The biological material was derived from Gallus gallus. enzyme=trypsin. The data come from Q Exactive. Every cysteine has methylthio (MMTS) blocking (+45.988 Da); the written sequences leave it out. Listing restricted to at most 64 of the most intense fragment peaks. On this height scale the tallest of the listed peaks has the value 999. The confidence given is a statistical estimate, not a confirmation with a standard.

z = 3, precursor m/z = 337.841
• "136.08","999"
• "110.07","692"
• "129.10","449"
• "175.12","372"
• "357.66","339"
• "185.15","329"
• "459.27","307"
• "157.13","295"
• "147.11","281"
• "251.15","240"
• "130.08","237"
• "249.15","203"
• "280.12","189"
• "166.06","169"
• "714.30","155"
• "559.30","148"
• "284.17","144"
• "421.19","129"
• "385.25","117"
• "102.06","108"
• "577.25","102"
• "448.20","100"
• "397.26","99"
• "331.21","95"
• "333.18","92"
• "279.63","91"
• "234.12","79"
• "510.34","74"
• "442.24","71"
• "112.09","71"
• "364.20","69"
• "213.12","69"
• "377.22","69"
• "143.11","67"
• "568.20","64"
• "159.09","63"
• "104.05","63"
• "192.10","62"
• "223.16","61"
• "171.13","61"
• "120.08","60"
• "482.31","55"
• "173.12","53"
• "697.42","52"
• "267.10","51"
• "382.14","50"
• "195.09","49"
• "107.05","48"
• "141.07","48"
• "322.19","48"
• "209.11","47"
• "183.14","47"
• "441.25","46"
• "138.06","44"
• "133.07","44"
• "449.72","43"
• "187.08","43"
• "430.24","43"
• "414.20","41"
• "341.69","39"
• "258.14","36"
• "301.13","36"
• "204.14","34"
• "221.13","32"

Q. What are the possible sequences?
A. IAIHEN[Deamidated]GEK
P(correct): 99%

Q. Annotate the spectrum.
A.
imm H	110.07
y1-NH3	130.08
y2-H2O	258.14
y5-H2O++	280.12
internal AIH	322.19
y3	333.18
y6++	357.66
y7++	414.20
y4	448.20
y8++	449.72
y5	577.25
y6	714.30

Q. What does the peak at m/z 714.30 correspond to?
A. The peak at m/z 714.30 is y6: the last 6 residues (HENGEK), charge 1+.